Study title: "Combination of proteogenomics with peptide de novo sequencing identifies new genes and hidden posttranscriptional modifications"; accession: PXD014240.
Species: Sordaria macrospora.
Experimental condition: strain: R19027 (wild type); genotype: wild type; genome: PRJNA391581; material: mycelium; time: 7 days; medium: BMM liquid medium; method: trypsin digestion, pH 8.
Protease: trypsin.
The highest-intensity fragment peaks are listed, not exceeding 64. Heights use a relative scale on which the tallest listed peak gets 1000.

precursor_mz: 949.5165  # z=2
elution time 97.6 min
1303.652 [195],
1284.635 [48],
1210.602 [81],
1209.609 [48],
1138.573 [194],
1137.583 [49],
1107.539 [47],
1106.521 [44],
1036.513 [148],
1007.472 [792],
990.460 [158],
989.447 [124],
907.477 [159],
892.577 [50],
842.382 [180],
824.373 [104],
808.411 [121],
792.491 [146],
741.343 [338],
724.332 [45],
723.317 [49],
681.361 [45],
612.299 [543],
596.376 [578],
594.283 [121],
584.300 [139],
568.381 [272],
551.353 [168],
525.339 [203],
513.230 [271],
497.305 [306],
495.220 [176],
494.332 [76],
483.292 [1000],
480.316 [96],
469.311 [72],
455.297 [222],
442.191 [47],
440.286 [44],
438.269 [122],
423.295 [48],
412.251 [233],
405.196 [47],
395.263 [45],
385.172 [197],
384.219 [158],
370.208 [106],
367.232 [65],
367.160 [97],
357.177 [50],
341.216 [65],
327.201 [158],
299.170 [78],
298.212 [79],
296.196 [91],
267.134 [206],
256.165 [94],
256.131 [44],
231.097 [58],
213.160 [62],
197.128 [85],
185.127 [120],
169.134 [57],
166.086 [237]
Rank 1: LAIAAGVPVVPGTEGAVETF
How sure: strong
Calculated monoisotopic mass: 1897.0197 Da; Mass error: -0.6 ppm; Bonds covered: 9 of 19; Protein match: Pyruvate carboxylase (SMACR_05967, A0A8S8ZUM7); Location: 145-164; Order not fixed by the main ion series: L1-A2, P8-V9, P11-E18
Matched peaks: 166.09 y(1) | 185.13 b(2) | 256.13 internal PGT | 256.17 internal AIA | 267.13 y(2) | 296.20 internal VPV | 298.21 b(3) | 299.17 internal AAGV | 327.20 internal AIAA | 357.18 internal EGAV | 385.17 internal PGTE | 395.26 internal VPVV | 440.29 b(5) | 442.19 internal PGTEG | 469.31 a(6) | 497.31 b(6) | 513.23 internal PGTEGA | 568.38 a(7) | 596.38 b(7) | 792.49 b(9) | 989.45 y(10)-H2O | 1007.47 y(10) | 1106.52 y(11) | 1284.64 y(13)-H2O